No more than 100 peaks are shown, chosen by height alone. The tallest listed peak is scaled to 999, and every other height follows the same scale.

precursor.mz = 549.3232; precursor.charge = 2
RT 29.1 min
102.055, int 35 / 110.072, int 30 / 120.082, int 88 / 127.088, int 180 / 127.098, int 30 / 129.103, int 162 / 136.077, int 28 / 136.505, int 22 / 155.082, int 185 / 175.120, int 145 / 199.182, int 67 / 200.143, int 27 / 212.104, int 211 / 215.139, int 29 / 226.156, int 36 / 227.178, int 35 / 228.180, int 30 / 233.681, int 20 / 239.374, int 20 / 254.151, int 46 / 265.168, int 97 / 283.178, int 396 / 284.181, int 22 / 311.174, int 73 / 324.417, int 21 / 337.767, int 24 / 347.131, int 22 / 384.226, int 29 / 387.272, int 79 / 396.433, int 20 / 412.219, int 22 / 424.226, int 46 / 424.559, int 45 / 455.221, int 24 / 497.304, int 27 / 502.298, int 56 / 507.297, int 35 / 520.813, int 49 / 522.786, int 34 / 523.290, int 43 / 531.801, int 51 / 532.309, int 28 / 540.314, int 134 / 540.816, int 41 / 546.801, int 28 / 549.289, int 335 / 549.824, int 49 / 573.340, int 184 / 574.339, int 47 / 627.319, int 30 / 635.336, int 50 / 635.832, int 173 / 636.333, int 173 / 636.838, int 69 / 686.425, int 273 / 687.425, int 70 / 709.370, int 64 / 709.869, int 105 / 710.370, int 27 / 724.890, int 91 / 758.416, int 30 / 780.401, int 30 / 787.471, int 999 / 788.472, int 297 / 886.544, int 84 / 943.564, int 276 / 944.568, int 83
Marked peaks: 175.12 -> y(1), 387.27 -> y(3), 502.30 -> y(4), 573.34 -> y(5), 686.43 -> y(6), 787.47 -> y(7), 886.54 -> y(8), 943.56 -> y(9), 520.81 -> y(10)++, 155.08 -> b(2), 212.10 -> b(3), 311.17 -> b(4), 412.22 -> b(5), 507.30 -> b(6)-H2O, 127.09 -> a(2), 283.18 -> a(4), 384.23 -> a(5), 540.31 -> p-H2O++, 215.14 -> internal TI, 254.15 -> internal PGV, 284.18 -> a(4) 13C, 540.82 -> p-H2O++ 13C, 574.34 -> y(5) 13C, 687.43 -> y(6) 13C, 788.47 -> y(7) 13C, 944.57 -> y(9) 13C
Leading candidate: GPGVTIADVLR
Confidence: 99%
Chemical formula: C48H84N14O15 | Mass error: +7.1 ppm | Share of listed intensity explained: 63% | Bonds covered: 9 of 10 | Source protein: 2-hydroxyhexa-2,4-dienoate hydratase (DEACI_1573, A0A8S0X4M9) | Residues: 115-125 | Order taken from the database: V9-L10

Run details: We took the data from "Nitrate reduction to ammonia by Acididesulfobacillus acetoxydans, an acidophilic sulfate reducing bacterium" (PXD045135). The sample originates from Acididesulfobacillus acetoxydans. Sample details: strain: DSM 29876; material: cells; medium: anoxic basal medium with glycerol and yeast extract; time: mid-exponential phase; treatment: nitrate as electron acceptor (20 mM nitrate). The enzyme used for digestion was trypsin. MS2 spectra: HCD, acquired on Orbitrap Exploris 480.